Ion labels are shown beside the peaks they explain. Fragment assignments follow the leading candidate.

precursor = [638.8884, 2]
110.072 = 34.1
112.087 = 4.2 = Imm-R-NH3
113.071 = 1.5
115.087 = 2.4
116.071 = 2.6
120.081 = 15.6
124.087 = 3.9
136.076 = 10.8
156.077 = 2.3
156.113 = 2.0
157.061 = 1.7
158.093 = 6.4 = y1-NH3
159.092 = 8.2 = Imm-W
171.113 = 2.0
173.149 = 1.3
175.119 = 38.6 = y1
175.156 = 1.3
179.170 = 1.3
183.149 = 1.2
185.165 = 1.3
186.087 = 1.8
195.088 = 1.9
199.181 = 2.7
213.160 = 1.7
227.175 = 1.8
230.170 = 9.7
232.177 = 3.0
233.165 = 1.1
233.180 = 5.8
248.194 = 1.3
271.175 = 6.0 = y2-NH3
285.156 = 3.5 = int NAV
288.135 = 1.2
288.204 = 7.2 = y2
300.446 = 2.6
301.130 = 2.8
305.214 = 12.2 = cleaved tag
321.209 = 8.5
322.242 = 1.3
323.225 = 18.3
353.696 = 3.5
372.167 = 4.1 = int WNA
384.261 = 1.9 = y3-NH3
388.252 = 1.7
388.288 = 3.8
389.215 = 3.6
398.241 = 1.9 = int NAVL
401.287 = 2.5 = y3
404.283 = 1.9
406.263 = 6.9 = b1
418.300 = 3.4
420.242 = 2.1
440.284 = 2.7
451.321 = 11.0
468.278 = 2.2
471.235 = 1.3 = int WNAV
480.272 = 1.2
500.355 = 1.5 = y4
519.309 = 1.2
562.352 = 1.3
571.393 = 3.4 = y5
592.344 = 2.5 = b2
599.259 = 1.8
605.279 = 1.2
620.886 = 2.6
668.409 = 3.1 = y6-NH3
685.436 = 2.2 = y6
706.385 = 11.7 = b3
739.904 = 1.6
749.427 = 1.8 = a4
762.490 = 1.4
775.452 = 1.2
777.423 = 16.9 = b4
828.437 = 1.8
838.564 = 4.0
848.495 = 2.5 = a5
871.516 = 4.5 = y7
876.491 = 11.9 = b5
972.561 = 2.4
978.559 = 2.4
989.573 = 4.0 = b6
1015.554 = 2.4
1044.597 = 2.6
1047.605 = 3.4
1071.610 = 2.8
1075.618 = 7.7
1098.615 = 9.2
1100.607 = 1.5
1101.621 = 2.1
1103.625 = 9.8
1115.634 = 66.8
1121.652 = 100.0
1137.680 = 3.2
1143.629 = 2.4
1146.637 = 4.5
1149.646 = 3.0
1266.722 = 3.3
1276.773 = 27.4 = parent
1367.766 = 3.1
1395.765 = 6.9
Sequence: [+304.2071]-TWNAVLLR
Chance of being right: 0.99
Chemical formula: C53[13C]7H98N14[15N]2O14 | Theoretical neutral mass: 1275.7624 Da | Precursor error: -0.1 ppm | Share of listed intensity explained: 31% | Bonds covered: 7 of 7 | From protein: UDP-glucose 4-epimerase (GALE, Q14376) | Precursor neutral mass: 1275.762 Da | Residues whose order the peaks leave open: none

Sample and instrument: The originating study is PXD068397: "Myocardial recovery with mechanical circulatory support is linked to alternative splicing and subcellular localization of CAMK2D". Source organism: Homo sapiens. The study seeks molecular signatures of myocardial recovery (reverse remodeling) after left ventricular assist device support in heart failure. Paired pre- and post-LVAD myocardial samples from responders and non-responders, plus non-failing control hearts, were profiled by RNA-seq and TMT proteomics and phosphoproteomics, with follow-up in rodent cardiomyocytes and engineered heart tissues. The proteins were cleaved with trypsin. The mass spectrometer was Q Exactive HF-X. The software merged each recognised isotope cluster into one peak at charge 1.